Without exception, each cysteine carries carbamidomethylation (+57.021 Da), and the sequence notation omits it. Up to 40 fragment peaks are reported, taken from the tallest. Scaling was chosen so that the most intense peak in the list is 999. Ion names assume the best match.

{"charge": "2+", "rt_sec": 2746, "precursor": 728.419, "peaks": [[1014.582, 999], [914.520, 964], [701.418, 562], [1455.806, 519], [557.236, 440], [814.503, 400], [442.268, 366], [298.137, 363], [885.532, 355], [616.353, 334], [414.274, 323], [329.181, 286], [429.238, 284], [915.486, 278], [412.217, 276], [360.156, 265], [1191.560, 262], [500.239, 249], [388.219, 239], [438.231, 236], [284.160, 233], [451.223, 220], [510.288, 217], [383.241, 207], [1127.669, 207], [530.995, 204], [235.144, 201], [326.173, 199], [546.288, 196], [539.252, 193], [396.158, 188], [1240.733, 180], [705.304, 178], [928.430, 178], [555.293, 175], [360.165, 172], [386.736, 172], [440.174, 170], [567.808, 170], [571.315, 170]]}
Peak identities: 284.160 = y3-17 | 329.181 = b3 | 388.219 = y4 | 414.274 = a4 | 442.268 = b4 | 571.315 = b5 | 701.418 = y7 | 814.503 = y8 | 885.532 = y9 | 1014.582 = y10 | 1127.669 = y11 | 1240.733 = y12
Call: TNLLEAISLLSPGK
Confidence: 0.90
PTMs: none
Calculated mass: 1454.8344 Da
Matched intensity: 37%
Source protein: DNA replication and repair protein RecF (recF, B8GXP9)
Protein's organism: Caulobacter vibrioides

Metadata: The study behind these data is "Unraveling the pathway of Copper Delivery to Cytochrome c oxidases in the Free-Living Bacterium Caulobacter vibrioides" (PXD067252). The sample is from Caulobacter vibrioides NA1000. The sample: strain: NA1000; material: whole cells. Cleavage enzyme: trypsin. Recorded on timsTOF Pro.